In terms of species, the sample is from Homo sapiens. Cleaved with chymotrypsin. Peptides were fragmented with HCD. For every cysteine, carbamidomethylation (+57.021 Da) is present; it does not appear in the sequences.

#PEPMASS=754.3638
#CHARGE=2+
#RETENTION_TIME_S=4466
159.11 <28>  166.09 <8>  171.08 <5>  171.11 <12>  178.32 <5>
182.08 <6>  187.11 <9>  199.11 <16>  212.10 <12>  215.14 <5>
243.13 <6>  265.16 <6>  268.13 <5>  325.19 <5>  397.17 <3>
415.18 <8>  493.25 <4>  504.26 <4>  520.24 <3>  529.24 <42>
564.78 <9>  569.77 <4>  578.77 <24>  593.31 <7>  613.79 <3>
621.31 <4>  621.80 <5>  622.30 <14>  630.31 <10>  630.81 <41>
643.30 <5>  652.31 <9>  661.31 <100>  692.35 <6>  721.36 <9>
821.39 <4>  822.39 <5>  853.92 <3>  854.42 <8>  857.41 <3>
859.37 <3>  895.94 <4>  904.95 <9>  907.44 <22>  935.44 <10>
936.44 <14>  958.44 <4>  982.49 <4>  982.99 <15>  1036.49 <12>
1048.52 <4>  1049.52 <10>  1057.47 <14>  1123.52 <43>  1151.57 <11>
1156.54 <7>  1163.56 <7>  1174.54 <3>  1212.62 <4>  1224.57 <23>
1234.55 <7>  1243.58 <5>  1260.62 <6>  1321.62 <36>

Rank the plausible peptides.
{"SVPTSEWQRGDVF": 0.99}

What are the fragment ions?
a2 159.11, y1 166.09, int(PT-28) 171.11, b2 187.11, int(PT) 199.11, y2 265.16, int(PTSE) 415.18, b10^2+ 564.78, y5 593.31, y11-18^2+ 652.31, y11^2+ 661.31, y6 721.36, y7 907.44, y8 1036.49, y9 1123.52, y10 1224.57, b11 1243.58, y11 1321.62

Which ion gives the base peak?
m/z 661.31 represents y11^2+, namely the last 11 residues (PTSEWQRGDVF), charge 2+.